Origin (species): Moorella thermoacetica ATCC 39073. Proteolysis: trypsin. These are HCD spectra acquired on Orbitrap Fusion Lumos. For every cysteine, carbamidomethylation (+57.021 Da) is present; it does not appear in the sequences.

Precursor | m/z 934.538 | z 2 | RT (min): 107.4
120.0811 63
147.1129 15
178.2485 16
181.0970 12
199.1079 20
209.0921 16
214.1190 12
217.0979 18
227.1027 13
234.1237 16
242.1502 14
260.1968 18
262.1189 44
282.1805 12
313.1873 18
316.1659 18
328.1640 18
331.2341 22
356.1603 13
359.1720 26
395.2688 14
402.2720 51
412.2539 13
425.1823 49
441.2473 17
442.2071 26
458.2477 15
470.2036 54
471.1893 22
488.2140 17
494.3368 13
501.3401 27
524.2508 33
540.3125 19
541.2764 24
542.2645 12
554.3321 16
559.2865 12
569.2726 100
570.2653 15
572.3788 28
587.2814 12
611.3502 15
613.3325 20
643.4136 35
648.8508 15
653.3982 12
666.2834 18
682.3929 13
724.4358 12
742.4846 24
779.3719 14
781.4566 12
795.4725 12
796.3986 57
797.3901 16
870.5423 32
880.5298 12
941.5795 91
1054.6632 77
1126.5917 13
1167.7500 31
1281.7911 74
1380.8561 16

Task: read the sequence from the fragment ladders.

Converting the precursor at m/z 934.538 (2+) to neutral mass gives 1867.061 Da.

y series, C-terminal residue first, counted from water plus a proton (19.018):
y1 147.1129: +128.0951 = K
y2 260.1968: +113.0839 = L/I
y3 331.2341: +71.0373 = A
y4 402.2720: +71.0379 = A
y5 501.3401: +99.0681 = V
y6 572.3788: +71.0387 = A
y7 643.4136: +71.0348 = A
y8 742.4846: +99.0710 = V
y9 870.5423: +128.0577 = Q
y10 941.5795: +71.0372 = A
y11 1054.6632: +113.0837 = L/I
y12 1167.7500: +113.0868 = L/I
y13 1281.7911: +114.0411 = N
y14 1380.8561: +99.0650 = V
Whole peptide (MH+) minus the last y ion: 487.21 = a gap, not read here

b series read N-terminus first; origin at a proton (1.007):
b2 227.1027: +226.0954 = maybe E + P; order not shown
b4 488.2140: +261.1113 = maybe F + N; order not shown
b5 587.2814: +99.0674 = V
b ion 1126.5917: +539.3103 = a gap, not read here

Combined: [226.0954 Da][261.1113 Da]VNLLAQVAAVAALK. These steps give only the mass of each gap. Read L as L or I.

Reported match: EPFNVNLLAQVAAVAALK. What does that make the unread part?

226.0954: EP, 226.095 by calculation
261.1113: FN, 261.111 by calculation
The whole peptide comes to 1867.057 Da, against 1867.061 measured.

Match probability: 0.99
Peak labels: 569.27 b5-H2O; 941.58 y10; 1054.66 y11; 1281.79 y13; 120.08 imm. F; 796.40 b7-H2O; 470.20 b4-H2O; 402.27 y4; 262.12 int. FN; 643.41 y7; 870.54 y9; 1167.75 y12; 572.38 y6; 501.34 y5; 359.17 int. PFN; 742.48 y8; 331.23 y3; 471.19 b4-NH3; 199.11 a2; 313.19 int. LAQ; 328.16 int. NVN; 260.20 y2; 488.21 b4; 441.25 int. NVNL; 234.12 int. FN-CO; 1380.86 y14; 209.09 b2-H2O; 797.39 b7-NH3; 147.11 y1; 242.15 int. VAA; 412.25 int. NLLA; 1126.59 b10; 227.10 b2; 356.16 b3-H2O; 214.12 int. NV; 587.28 b5; 559.29 a5